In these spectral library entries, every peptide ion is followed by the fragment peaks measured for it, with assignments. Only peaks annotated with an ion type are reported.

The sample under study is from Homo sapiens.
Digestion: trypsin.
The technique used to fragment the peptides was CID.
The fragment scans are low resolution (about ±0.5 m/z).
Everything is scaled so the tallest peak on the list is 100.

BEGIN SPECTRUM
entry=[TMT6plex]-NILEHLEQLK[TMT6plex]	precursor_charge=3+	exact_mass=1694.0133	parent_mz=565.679
#m/z|Relative intensity (%)|Ion
376.25|54|y1
377.23|10|y1 iso1
418.85|100|b5++
430.24|16|y5++
475.35|77|b6++
489.39|32|y2
498.88|8|y6++
539.92|63|b7++
559.67|58|precursor-H2O+++
603.91|70|b8++
617.31|40|y3
618.21|9|y3 iso1
660.49|34|b9++
699.31|29|b4
700.34|7|b4 iso1
728.36|10|y4-H2O
746.34|51|y4
747.38|17|y4 iso1
836.48|21|b5
837.53|7|b5 iso1
859.45|13|y5
949.57|29|b6
950.49|11|b6 iso1
END SPECTRUM
Probability correct: 99%

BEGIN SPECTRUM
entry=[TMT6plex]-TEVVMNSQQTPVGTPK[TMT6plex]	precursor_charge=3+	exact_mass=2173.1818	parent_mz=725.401
#m/z|Relative intensity (%)|Ion
376.24|4|y1
414.42|22|y6++
473.33|38|y2
474.35|7|y2 iso1
559.30|3|b3
574.44|8|y3
624.05|13|b9++
631.53|22|y4
674.47|100|b10++
693.71|13|y11++
713.72|67|b11-H2O++
772.56|18|b12++
809.40|14|y6-H2O
810.43|6|y6-H2O iso1
827.54|35|y6
828.74|8|y6 iso1
842.34|12|b14-H2O++
851.61|28|b14++
928.51|5|y7
1246.56|4|b9
1247.63|3|b9 iso1
1347.78|13|b10
1348.71|8|b10 iso1
END SPECTRUM
Probability correct: 99%

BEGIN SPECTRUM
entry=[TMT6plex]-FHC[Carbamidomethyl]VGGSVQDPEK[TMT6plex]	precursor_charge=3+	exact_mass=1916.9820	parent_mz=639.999
#m/z|Relative intensity (%)|Ion
376.21|73|y1
387.41|10|b4++
423.25|34|y5++
444.10|16|b6++
472.72|8|y6++
516.25|50|y7++
537.15|44|b8++
601.25|26|b9++
623.27|9|y10++
634.05|15|precursor-H2O+++
659.27|80|b10++
771.62|39|y12++
845.38|100|y5
846.28|39|y5 iso1
1145.43|7|y9
END SPECTRUM
Probability correct: 95%

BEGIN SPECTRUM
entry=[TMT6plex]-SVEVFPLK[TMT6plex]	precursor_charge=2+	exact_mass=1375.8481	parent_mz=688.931
#m/z|Relative intensity (%)|Ion
317.26|13|b1
376.24|29|y1
377.04|4|y1 iso1
388.21|6|a2
398.22|3|b2-H2O
416.26|13|b2
489.31|5|y2
517.29|6|a3
545.30|59|b3
546.29|8|b3 iso1
586.44|100|y3
587.49|12|y3 iso1
644.35|62|b4
645.49|9|b4 iso1
679.98|30|precursor-H2O++
733.47|57|y4
734.42|13|y4 iso1
791.47|72|b5
792.58|10|b5 iso1
832.53|28|y5
833.60|8|y5 iso1
888.36|3|b6
943.50|3|y6-H2O
944.57|4|y6-NH3
961.77|29|y6
1060.64|12|y7
END SPECTRUM
Probability correct: 99%

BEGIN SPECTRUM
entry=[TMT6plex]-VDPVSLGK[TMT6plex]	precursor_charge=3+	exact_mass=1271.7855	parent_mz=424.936
#m/z|Relative intensity (%)|Ion
273.85|15|y3++
317.42|37|y4++
320.84|10|b4++
364.38|9|b5++
376.35|18|y1
377.32|3|y1 iso1
411.94|100|b6-H2O++
419.06|10|precursor-H2O+++
433.29|76|y2
434.30|14|y2 iso1
444.20|2|b2
449.49|17|b7++
523.30|3|b3-H2O
524.33|1|b3-H2O iso1
541.43|6|b3
546.27|3|y3
633.33|7|y4
634.39|2|y4 iso1
640.42|20|b4
641.43|6|b4 iso1
709.38|12|b5-H2O
710.40|5|b5-H2O iso1
727.37|10|b5
728.40|3|b5 iso1
END SPECTRUM
Probability correct: 99%